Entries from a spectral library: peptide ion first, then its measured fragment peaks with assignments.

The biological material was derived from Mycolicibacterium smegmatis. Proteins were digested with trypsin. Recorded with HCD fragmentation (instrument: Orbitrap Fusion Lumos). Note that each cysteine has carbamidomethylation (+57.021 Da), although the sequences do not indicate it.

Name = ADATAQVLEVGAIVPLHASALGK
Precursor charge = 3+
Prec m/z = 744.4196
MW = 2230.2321
161.488(7)
168.867(8)
175.067(8)
180.556(9)
182.004(8)
187.071(18) "b2"
205.773(9)
222.258(11)
227.890(11)
228.134(11) "int QV"
242.148(14) "int GAI"
258.108(11) "b3"
317.218(10) "y3"
341.144(25) "b4-H2O"
359.154(15) "b4"
403.889(10)
412.180(10) "b5-H2O"
413.212(10)
430.190(15) "b5"
447.260(12) "y9++"
470.258(15) "int QVLE"
545.327(10)
617.364(15) "y13++"
666.898(12) "y14++"
729.050(11)
788.471(12)
837.494(18) "y17++"
869.407(14)
893.011(13) "y18-NH3++"
893.516(100) "y9"
933.240(11)
992.581(36) "y10"
1023.076(11) "y21++"
1105.671(19) "y11"
1233.727(31) "y13"
1796.729(12)
1968.492(12)
Estimated confidence: secure, 99%

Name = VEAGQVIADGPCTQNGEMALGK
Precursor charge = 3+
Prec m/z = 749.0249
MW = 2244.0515
159.091(7)
178.222(14)
185.164(8) "int VI-CO"
186.086(13) "int GQ"
186.123(11) "y2-H2O"
187.070(4) "int AD"
201.122(31) "a2"
204.133(100) "y2"
213.159(11) "int VI"
229.117(48) "b2"
257.123(28) "int AGQ"
285.154(13) "int GQV"
300.154(20) "b3"
317.217(55) "y3"
356.192(29) "int AGQV"
368.156(14)
386.166(11) "int EAGQ"
388.254(36) "y4"
424.257(7)
457.240(9) "a5"
467.223(19) "b5-H2O"
468.208(13) "b5-NH3"
469.275(13)
485.234(54) "b5"
519.294(35) "y5"
539.280(15)
567.276(16) "b6-NH3"
584.301(55) "b6"
598.318(18)
648.336(13) "y6"
653.298(38) "y12++"
681.809(26) "y13++"
697.385(33) "b7"
705.358(57) "y7"
768.424(13) "b8"
774.840(13) "y15++"
802.375(11) "y8-NH3"
819.400(84) "y8"
831.381(10) "y16++"
840.904(11)
883.448(11) "b9"
913.936(10)
930.433(30) "y9-NH3"
940.472(15) "b10"
947.456(27) "y9"
1030.385(6)
1031.490(6)
1048.505(45) "y10"
1082.491(6)
1099.517(6)
1144.410(4)
1191.509(4) "y11-NH3"
1208.537(15) "y11"
1254.580(5)
1290.563(4)
1305.586(10) "y12"
1362.609(8) "y13"
1548.670(7) "y15"
1760.795(3)
Estimated confidence: secure, 99%

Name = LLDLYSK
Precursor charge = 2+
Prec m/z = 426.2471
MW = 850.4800
92.550(2)
94.705(2)
94.839(2)
95.194(2)
95.440(2)
120.080(7)
129.102(13) "y1-H2O"
136.075(18) "Y immonium"
147.112(14) "y1"
178.223(16)
199.179(100) "a2"
201.122(17) "int LD-CO"
216.133(10) "y2-H2O"
227.174(20) "b2"
229.117(16) "int LD"
233.130(14)
234.144(51) "y2"
342.201(16) "b3"
379.195(5) "y3-H2O"
392.179(10) "int DLY"
397.207(35) "y3"
510.289(21) "y4"
530.753(4)
607.306(5) "y5-H2O"
613.533(5)
625.316(67) "y5"
638.740(5)
738.399(24) "y6"
795.636(5)
Estimated confidence: secure, 99%

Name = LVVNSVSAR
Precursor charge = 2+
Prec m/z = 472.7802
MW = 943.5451
129.102(11)
136.075(14)
171.148(4)
175.118(6) "y1"
185.164(100) "a2"
201.122(2)
213.159(51) "b2"
214.118(6) "int VN"
235.107(3)
283.139(2) "int VNS-H2O"
301.150(4) "int VNS"
316.160(3) "y3-NH3"
333.187(12) "y3"
355.196(3)
357.697(4) "y7-H2O++"
366.703(2) "y7++"
425.140(2)
432.254(12) "y4"
517.277(2)
519.286(26) "y5"
549.630(1)
569.267(1)
589.209(1)
607.219(2)
615.318(3) "y6-H2O"
616.302(6) "y6-NH3"
633.328(56) "y6"
714.386(3) "y7-H2O"
715.371(8) "y7-NH3"
730.300(1)
732.396(98) "y7"
831.463(6) "y8"
Estimated confidence: secure, 99%